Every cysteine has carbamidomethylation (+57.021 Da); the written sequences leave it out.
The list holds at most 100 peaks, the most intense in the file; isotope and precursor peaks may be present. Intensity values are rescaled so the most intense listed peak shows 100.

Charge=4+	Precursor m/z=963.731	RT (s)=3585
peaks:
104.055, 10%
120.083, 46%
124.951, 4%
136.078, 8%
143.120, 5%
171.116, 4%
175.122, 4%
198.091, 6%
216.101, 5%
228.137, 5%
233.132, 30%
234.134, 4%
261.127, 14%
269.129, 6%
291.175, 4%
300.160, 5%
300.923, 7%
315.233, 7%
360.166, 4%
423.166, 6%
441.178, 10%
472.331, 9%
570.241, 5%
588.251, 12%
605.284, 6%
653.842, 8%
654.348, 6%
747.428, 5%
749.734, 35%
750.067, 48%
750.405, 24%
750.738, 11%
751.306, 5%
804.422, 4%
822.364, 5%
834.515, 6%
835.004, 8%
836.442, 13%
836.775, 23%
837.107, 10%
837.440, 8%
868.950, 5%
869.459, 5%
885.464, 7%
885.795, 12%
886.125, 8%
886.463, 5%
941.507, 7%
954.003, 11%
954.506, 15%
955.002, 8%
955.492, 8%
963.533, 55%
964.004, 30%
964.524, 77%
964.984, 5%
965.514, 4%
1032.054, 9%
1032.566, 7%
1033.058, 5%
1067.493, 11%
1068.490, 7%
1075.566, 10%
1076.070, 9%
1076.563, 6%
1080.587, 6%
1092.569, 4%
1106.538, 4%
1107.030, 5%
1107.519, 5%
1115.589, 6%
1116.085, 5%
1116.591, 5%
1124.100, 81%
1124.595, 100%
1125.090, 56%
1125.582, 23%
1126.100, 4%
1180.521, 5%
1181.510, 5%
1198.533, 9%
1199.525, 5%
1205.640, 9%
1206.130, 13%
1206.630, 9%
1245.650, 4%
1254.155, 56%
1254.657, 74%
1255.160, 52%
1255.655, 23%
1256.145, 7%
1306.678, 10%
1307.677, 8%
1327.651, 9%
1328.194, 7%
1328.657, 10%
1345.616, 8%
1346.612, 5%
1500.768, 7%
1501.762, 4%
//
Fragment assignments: {"175.12": "y1 +R", "472.33": "y4 +ILA", "1080.59": "y10", "1306.68": "y12 +PE", "653.84": "y12++", "1500.77": "y14 +GH", "868.95": "y16++ +HV", "954.00": "y18++ +GL", "1032.05": "y20++ +GV", "1075.57": "y21++ +S", "1124.10": "y22++ +P", "749.73": "y22+++", "1205.64": "y23++ +Y", "1254.16": "y24++ +P", "836.44": "y24+++", "885.46": "y25+++ +F", "216.10": "b3 +GGT", "605.28": "b7", "1067.49": "b11", "1198.53": "b12 +M", "1345.62": "b13 +F", "1115.59": "y22-NH3++", "1245.65": "y24-NH3++", "198.09": "b3-H2O", "269.13": "b4-H2O", "441.18": "b6-NH3", "588.25": "b7-NH3", "751.31": "b8-NH3", "822.36": "b9-NH3", "1180.52": "b12-H2O", "1181.51": "b12-NH3", "143.12": "int. GL-CO", "171.12": "int. GL", "233.13": "int. PY-CO", "261.13": "int. PY", "300.16": "int. ALD", "360.17": "int. LDM", "104.06": "imm(M)", "120.08": "imm(F)", "136.08": "imm(Y)", "234.13": "int. PY-CO M+1", "654.35": "y12++ M+1", "750.07": "y22+++ M+1", "750.41": "y22+++ M+2", "750.74": "y22+++ M+3", "836.78": "y24+++ M+1", "837.11": "y24+++ M+2", "837.44": "y24+++ M+3", "869.46": "y16++ M+1", "885.80": "y25+++ M+1", "886.13": "y25+++ M+2", "886.46": "y25+++ M+3", "954.51": "y18++ M+1", "955.00": "y18++ M+2", "1068.49": "b11 M+1", "1076.07": "y21++ M+1", "1076.56": "y21++ M+2", "1116.09": "y22-NH3++ M+1", "1116.59": "y22-NH3++ M+2", "1124.60": "y22++ M+1", "1125.09": "y22++ M+2", "1125.58": "y22++ M+3", "1254.66": "y24++ M+1", "1255.16": "y24++ M+2", "1255.66": "y24++ M+3", "1307.68": "y12 M+1", "1346.61": "b13 M+1", "1501.76": "y14 M+1"}
Shortlist:
#1 GGTAGNFYALDMFPYPSGVGLHVGHPEGYTATDILAR - 99%
Share of listed intensity explained: 76% | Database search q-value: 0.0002 | Neutral mass: 3850.895 Da | Residues whose order the peaks leave open: G1-T3, A4-F7, Y8-D11, G18-V19, G20-L21, H22-V23, G24-H25, P26-E27, G28-D33, I34-A36

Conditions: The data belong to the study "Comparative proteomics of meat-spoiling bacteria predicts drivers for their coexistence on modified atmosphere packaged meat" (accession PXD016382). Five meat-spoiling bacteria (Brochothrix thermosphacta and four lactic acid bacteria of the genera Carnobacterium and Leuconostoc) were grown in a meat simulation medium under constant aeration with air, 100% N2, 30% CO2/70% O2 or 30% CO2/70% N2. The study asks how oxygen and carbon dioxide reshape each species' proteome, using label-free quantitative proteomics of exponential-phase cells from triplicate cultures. Sample details: material: bacterial cells; medium: meat simulation medium; time: exponential growth phase. The proteins were cleaved with trypsin. Fragmentation: HCD; instrument: Q Exactive HF-X.